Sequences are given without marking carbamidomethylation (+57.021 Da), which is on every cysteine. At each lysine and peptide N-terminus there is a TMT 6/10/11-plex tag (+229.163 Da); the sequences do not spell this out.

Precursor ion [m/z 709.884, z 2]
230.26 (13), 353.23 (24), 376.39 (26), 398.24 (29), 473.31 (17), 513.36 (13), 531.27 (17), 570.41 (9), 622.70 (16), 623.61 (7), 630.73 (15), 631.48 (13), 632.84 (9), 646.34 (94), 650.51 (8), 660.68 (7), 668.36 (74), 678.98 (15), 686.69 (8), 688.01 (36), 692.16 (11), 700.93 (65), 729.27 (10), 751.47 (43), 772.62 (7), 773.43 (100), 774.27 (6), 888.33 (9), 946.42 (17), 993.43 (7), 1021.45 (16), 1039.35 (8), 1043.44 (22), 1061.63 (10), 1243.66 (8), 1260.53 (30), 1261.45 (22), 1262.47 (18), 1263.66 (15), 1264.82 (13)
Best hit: GMLDTHHK + a sodium ion in place of a proton (+21.982 Da) (site open)
Estimated probability: 0.90
Peaks accounted for: {"376.39": "y1+ or y4++", "513.36": "y2+ or b3-H2O+", "531.27": "b3+", "650.51": "y3+", "668.36": "b4+", "700.93": "parent-H2O++", "751.47": "y4+", "888.33": "y5+ or b6-H2O+", "1043.44": "b7+"}

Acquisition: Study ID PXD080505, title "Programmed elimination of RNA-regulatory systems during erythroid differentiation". Organisms in this study: Homo sapiens and Mus musculus. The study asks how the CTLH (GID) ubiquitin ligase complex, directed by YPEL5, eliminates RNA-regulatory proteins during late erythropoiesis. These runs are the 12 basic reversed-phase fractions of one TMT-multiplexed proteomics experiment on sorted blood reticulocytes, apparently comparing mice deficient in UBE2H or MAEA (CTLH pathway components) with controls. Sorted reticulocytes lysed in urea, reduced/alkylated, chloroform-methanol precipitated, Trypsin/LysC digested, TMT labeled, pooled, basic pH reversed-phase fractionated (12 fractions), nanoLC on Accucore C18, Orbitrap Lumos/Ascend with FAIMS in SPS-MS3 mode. Recorded for this sample: material: sorted blood reticulocytes; method: TMT multiplexed, SPS-MS3 with FAIMS; fraction: BPRP fraction 08. Digestion of the proteins employed trypsin. The experiment used CID for fragmentation. MS2 resolution: low (0.5 m/z tolerance).